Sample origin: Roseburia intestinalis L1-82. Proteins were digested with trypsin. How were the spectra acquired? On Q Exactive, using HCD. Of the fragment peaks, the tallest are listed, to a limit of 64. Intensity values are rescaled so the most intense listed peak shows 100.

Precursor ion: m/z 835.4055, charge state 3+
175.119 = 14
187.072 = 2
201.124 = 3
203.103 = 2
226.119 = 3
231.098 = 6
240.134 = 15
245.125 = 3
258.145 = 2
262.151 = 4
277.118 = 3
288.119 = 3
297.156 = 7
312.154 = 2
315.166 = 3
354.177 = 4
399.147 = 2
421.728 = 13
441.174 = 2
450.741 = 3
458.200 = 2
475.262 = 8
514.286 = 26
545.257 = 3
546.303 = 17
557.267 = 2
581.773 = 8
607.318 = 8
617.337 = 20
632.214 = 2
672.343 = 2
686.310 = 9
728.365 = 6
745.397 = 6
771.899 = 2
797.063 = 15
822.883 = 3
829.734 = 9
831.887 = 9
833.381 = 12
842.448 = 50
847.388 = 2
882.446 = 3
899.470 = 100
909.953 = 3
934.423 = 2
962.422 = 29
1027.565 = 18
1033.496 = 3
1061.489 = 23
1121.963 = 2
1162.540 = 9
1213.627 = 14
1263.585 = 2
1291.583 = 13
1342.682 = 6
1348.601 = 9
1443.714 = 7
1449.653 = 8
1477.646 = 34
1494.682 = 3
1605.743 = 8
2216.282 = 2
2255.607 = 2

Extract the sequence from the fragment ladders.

The precursor appears at m/z 835.4055 with charge 3+; its neutral mass is 2503.195 Da.

y series (read from the C-terminus; start 19.018, water plus a proton):
y1 175.119: +156.101 = R
y2 262.151: +87.032 = S
y4 475.262: +213.111 = possibly G + R, or N + V (order not shown)
y5 546.303: +71.041 = A
y6 617.337: +71.034 = A
y7 745.397: +128.060 = Q
y8 842.448: +97.051 = P
y9 899.470: +57.022 = G
y10 1027.565: +128.095 = K
y(n) 1213.627: +186.062 = possibly W, or A + D, or E + G (order not shown)
y(n) 1342.682: +129.055 = E
y(n) 1443.714: +101.032 = T
Delta (MH+ - last y): 1060.49 = a stretch of undetermined residues

The b ions, taken from the N-terminus, build up from a proton (1.007):
b(n) 458.200: +457.193 = a stretch of undetermined residues
b(n) 557.267: +99.067 = V
b(n) 686.310: +129.043 = E
b(n) 833.381: +147.071 = F
b(n) 962.422: +129.041 = E
b(n) 1061.489: +99.067 = V
b(n) 1162.540: +101.051 = T
b(n) 1291.583: +129.043 = E
b(n) 1348.601: +57.018 = G
b(n) 1477.646: +129.045 = E
b(n) 1605.743: +128.097 = K

Combined: [457.193]VEFEVTEGEKGPQAA[213.111]SR. These steps give only the mass of each gap.

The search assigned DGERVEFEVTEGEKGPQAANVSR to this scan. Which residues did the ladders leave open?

The gap of 457.193 is DGER, calculated 457.192.
The gap of 213.111 is NV, calculated 213.111.
Whole peptide: calculated 2503.194 Da, measured 2503.195.

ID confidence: 0.99
Annotated peaks: 175.119: y1+; 187.072: internal GE; 201.124: internal VT; 203.103: internal TE-CO; 226.119: internal PQ; 231.098: internal TE; 240.134: internal EK-H2O; 245.125: y2-NH3+; 258.145: internal EK; 262.151: y2+; 277.118: internal EF; 288.119: internal TEG; 297.156: internal PQA; 315.166: internal GEK; 354.177: internal GPQA; 421.728: y8++; 441.174: b4-NH3+; 458.200: b4+; 475.262: y4+; 514.286: y10++; 546.303: y5+; 557.267: b5+; 581.773: b10++; 607.318: y12++; 617.337: y6+; 686.310: b6+; 728.365: y7-NH3+; 745.397: y7+; 771.899: y15++; 797.063: y22+++; 822.883: b15-H2O++; 829.734: prec-NH3+++; 831.887: b15++; 833.381: b7+; 842.448: y8+; 882.446: y9-NH3+; 899.470: y9+; 909.953: y17++; 934.423: a8+; 962.422: b8+; 1027.565: y10+; 1033.496: a9+; 1061.489: b9+; 1162.540: b10+; 1213.627: y12+; 1263.585: a11+; 1291.583: b11+; 1342.682: y13+; 1348.601: b12+; 1443.714: y14+; 1449.653: a13+; 1477.646: b13+; 1605.743: b14+